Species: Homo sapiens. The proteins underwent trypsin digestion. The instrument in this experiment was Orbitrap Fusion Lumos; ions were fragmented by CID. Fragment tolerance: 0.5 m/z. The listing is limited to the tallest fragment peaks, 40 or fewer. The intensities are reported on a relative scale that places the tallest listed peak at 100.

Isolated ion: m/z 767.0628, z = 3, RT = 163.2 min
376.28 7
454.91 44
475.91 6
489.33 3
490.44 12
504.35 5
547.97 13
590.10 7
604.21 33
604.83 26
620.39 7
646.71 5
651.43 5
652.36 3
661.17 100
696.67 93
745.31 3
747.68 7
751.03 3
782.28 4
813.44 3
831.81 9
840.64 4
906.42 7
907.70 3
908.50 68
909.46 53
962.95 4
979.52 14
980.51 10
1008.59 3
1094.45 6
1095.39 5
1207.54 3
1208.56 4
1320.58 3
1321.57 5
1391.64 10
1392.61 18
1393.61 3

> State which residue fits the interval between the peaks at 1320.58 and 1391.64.
The gap amounts to 71.06; the matching residue is alanine (A) at residue mass 71.04.

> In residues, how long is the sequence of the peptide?
The peptide is 16 residues long.

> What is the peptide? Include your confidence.
[+229.1629]-EEAGDAYELLAPC[+57.0215]FQK[+229.1629]
Est. probability: 99%

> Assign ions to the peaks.
- 376.28: y1
- 454.91: y5++
- 490.44: y6++
- 504.35: y2
- 547.97: b8++
- 604.21: b9++
- 651.43: y3
- 661.17: b10++
- 696.67: b11++
- 906.42: y14++
- 908.50: y5
- 979.52: y6
- 980.51: y6 isotope
- 1094.45: b8
- 1095.39: b8 isotope
- 1207.54: b9
- 1320.58: b10
- 1391.64: b11

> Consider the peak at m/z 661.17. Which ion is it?
m/z 661.17: b10++, the first 10 residues (EEAGDAYELL), charge 2+.

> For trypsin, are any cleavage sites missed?
Zero.

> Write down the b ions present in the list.
b8, b9, b10 and b11.

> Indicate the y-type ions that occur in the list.
y1, y2, y3, y5, y6 and y14.